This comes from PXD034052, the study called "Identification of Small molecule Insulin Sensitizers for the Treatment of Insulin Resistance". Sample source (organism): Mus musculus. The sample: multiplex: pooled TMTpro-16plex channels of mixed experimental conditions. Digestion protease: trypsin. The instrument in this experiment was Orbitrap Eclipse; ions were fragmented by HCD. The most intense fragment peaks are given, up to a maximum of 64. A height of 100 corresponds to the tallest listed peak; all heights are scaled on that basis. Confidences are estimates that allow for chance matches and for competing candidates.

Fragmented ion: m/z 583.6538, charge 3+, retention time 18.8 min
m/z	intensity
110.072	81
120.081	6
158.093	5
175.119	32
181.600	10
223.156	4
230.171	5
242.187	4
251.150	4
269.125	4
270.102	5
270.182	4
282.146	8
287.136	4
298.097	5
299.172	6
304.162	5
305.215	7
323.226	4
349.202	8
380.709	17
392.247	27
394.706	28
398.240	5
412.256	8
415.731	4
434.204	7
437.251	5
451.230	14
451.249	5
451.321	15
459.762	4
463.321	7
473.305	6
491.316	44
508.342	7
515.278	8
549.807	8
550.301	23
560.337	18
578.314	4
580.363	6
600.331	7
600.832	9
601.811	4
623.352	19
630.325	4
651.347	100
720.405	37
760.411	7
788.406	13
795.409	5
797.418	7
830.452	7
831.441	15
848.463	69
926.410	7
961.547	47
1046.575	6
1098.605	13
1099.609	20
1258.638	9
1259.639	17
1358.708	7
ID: [+304.2071]-SVC[+57.0215]HLQK[+42.0106]VFER
Confidence: 90%
Modified residues: a TMTpro tag on the N-terminus, carbamidomethylation on C3 and acetylation on K7
Calculated monoisotopic mass: 1747.9364 Da
Precursor mass error: +1.8 ppm
Cleavages seen: 10 of 10
Source protein: Annexin A2 (Anxa2, P07356)
Protein positions: 221-231
Taxon: Mus musculus
Measured neutral mass: 1747.940 Da
Order not fixed by the main ion series: none
Peak annotations: y1 = 175.119, y2 = 304.162, y3 = 451.230, y4 = 550.301, y5 = 720.405, y6 = 848.463, y7 = 961.547, y8 = 1098.605, y8++ = 549.807, y9 = 1258.638, b1 = 392.247, b2 = 491.316, b3 = 651.347, b4 = 788.406, b4++ = 394.706, b5++ = 451.249, b6++ = 515.278, b7++ = 600.331, y1-NH3 = 158.093, y2-NH3 = 287.136, y3-NH3 = 434.204, y6-H2O = 830.452, y6-NH3 = 831.441, y6-H2O++ = 415.731, b2-H2O = 473.305, a2 = 463.321, a3 = 623.352, a4 = 760.411, int HL-CO = 223.156, int K[+42.0106]V-CO = 242.187, int HL = 251.150, int C[+57.0215]H-CO = 270.102, int K[+42.0106]V = 270.182, int C[+57.0215]H = 298.097, int QK[+42.0106] = 299.172, int QK[+42.0106]V = 398.240, int LQK[+42.0106] = 412.256, immonium H = 110.072, immonium F = 120.081, tag ion = 305.215, b7++ 13C = 600.832